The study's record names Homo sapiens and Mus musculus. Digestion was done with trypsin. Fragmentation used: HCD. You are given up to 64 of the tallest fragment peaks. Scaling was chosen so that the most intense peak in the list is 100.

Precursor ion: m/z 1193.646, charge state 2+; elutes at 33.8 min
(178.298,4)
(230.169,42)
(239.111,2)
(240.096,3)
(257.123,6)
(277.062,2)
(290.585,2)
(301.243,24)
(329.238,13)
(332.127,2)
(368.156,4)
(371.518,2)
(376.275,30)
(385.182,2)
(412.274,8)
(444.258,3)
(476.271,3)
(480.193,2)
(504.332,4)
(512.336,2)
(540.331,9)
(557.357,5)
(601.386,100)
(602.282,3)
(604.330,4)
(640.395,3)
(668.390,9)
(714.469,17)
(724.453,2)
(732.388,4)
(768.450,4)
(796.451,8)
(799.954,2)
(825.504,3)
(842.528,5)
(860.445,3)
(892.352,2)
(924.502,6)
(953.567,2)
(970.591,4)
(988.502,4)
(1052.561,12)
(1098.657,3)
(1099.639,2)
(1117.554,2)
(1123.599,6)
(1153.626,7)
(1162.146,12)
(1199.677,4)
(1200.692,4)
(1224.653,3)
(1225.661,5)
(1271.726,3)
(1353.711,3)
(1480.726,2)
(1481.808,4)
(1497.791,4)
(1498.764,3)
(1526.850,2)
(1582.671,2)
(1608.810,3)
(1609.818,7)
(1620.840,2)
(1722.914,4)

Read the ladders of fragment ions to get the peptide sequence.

The neutral mass of the precursor (m/z 1193.646, 2+) is 2385.277 Da.

y-ion series, C-terminus onward, starting at 19.018 (water plus a proton):
y1 376.275: +357.257 = K(+229.16)
y2 504.332: +128.057 = Q
y3 601.386: +97.054 = P
y4 714.469: +113.083 = L/I
y5 842.528: +128.059 = Q
y6 970.591: +128.063 = Q
y7 1098.657: +128.066 = Q
y(n) 1526.850: +428.193 = an unread stretch
Gap from the last y ion to MH+: 859.43 = an unread stretch

b series, read from the N-terminus, starting from a proton (1.007):
b1 329.238: +328.231 = V with the terminal +229.16
b2 476.271: +147.033 = M(+15.99)
b3 604.330: +128.059 = Q
b4 732.388: +128.058 = Q
b5 860.445: +128.057 = Q
b6 988.502: +128.057 = Q

b 988.502 plus y 1098.657 differs from the neutral mass plus two protons by 300.13 = maybe H + Y, or N + W; order not shown

Reading, N- to C-terminus: [+229.1629]-VM[+15.9949]QQQQ<gap 300.13>QQQLPQK[+229.1629] (unresolved stretches are given as masses). Read L as L or I.

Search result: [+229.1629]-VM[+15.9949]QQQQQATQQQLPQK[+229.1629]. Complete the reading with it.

QAT weighs 300.143, for the gap of 300.13.
Its calculated mass is 2385.284 Da, and the precursor gives 2385.277.

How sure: 99%
Explained peaks: y1 at 376.275, y2 at 504.332, y3 at 601.386, y4 at 714.469, y5 at 842.528, y6 at 970.591, y7 at 1098.657, y8 at 1199.677, y11 at 1526.850, b1 at 329.238, b2 at 476.271, b3 at 604.330, b4 at 732.388, b5 at 860.445, b6 at 988.502, y5-NH3 at 825.504, y6-NH3 at 953.567, b2-CH4SO at 412.274, b3-CH4SO at 540.331, b4-CH4SO at 668.390, b5-CH4SO at 796.451, b6-CH4SO at 924.502, b7-CH4SO at 1052.561, b8-CH4SO at 1123.599, b9-CH4SO at 1224.653, a1 at 301.243, int(QQ) at 257.123, int(QQQ) at 385.182, intact tag at 230.169, b9-CH4SO M+1 at 1225.661